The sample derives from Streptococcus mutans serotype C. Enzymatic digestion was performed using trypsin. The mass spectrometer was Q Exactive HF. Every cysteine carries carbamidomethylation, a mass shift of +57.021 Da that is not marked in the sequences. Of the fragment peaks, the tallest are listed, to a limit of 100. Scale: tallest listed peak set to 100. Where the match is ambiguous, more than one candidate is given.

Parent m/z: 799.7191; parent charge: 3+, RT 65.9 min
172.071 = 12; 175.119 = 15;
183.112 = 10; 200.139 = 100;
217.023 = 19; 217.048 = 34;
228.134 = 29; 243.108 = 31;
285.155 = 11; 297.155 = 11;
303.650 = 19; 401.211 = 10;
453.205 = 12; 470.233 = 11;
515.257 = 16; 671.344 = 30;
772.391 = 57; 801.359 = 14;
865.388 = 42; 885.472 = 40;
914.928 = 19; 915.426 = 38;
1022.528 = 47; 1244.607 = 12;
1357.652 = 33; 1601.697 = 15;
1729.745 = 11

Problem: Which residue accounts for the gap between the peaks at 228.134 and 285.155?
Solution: It works out to 57.021, which fits glycine (G) (residue mass 57.021).

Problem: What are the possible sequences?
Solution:
  NIGNAVVGAN(+0.98)EDGYHLTGVNPER (0.95)

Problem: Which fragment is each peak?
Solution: y1 +R (175.119) | y3 +PE (401.211) | y4 +N (515.257) | y6 +GV (671.344) | y7 +T (772.391) | y8 +L (885.472) | y9 +H (1022.528) | y12 +DGY (1357.652) | y14 +N(+0.98)E (1601.697) | y14^2 (801.359) | y16 +GA (1729.745) | y16^2 (865.388) | y17^2 +V (914.928) | b2 +NI (228.134) | b3 +G (285.155) | b5 +NA (470.233) | b5-NH3 (453.205) | a2 (200.139) | int. GN (172.071) | int. GNA (243.108) | y17^2+i (915.426)

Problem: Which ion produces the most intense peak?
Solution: The ion a2 gives the peak at m/z 200.139; it corresponds to the first 2 residues (NI), charge 1+, minus CO.

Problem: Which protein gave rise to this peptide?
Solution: Proline--tRNA ligase (proS, Q8DSJ9), residues 390 to 412.